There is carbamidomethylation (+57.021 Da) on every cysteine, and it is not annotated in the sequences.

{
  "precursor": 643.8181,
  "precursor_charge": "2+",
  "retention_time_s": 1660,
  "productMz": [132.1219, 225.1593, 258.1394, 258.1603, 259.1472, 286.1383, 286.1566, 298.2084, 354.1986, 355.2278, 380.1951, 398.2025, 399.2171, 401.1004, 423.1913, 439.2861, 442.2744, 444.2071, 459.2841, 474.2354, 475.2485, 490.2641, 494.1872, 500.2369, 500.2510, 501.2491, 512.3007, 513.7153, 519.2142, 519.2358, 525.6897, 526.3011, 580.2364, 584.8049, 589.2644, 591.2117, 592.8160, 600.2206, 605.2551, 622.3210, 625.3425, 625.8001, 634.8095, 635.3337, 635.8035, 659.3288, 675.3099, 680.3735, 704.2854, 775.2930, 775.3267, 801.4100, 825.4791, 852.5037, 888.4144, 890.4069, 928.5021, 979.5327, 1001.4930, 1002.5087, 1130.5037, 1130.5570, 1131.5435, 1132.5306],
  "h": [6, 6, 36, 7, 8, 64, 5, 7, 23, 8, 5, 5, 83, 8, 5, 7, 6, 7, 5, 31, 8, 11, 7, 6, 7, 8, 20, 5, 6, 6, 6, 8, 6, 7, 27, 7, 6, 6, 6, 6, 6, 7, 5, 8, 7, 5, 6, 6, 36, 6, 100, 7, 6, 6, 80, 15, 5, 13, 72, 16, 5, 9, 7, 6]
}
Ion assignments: a3 (258.1394); b3 (286.1383); y7++ (380.1951); b4 (399.2171); y9++ (501.2491); parent-H2O++ (634.8095); b9 (888.4144); y9 (1001.4930)
Plausible peptides: {"DLGLETTSAHSR": "75%"}
Observed mass: 1285.622 Da

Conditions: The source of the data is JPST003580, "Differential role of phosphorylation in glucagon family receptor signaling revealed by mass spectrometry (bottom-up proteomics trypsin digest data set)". The sample is from Homo sapiens. Sample details: strain: FreeStyle 293-F; material: cells; treatment: vehicle (DMSO); time: 10 min. Cleavage enzyme: trypsin.